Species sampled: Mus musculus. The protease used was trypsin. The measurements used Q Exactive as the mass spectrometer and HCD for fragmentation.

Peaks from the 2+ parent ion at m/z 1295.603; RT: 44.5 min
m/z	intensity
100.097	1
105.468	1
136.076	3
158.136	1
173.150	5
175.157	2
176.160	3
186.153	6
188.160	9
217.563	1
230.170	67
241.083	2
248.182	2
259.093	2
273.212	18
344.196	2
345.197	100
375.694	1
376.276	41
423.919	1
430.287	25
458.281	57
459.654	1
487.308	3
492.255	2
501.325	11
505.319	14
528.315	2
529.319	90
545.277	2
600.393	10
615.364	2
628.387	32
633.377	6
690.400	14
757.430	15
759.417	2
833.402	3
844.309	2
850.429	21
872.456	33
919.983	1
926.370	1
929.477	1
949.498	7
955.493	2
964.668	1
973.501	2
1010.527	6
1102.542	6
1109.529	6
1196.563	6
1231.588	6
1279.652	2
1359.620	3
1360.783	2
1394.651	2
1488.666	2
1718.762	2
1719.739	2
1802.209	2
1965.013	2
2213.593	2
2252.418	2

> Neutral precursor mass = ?
With 1.00728 as the proton mass, (m/z − 1.00728) × 2 = 2589.191 Da.

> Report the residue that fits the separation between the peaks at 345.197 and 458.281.
The distance between the peaks is 113.084, which fits the residue mass of leucine or isoleucine (L/I), 113.084.

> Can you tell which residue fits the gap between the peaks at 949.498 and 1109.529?
The spacing comes out at 160.031. That corresponds to cysteine (C) with carbamidomethylation, residue mass 160.031.

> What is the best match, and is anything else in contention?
{"(tmt)-DLAVEDTEEYSC(cam)VC(cam)GQEK(tmt)": "99%"}

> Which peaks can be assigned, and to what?
imm. Y at 136.076, intact tag at 230.170, EE-H2O internal at 241.083, EE internal at 259.093, b1 at 345.197, y1 at 376.276, a2 at 430.287, b2 at 458.281, y2-H2O at 487.308, a3 at 501.325, y2 at 505.319, b3 at 529.319, a4 at 600.393, y3-H2O at 615.364, b4 at 628.387, y3 at 633.377, y4 at 690.400, b5 at 757.430, y5-NH3 at 833.402, y5 at 850.429, b6 at 872.456, y6 at 949.498, b7-H2O at 955.493, b7 at 973.501, b8 at 1102.542, y7 at 1109.529, y8 at 1196.563, b9 at 1231.588, y9 at 1359.620, b10 at 1394.651, y10 at 1488.666, y12 at 1718.762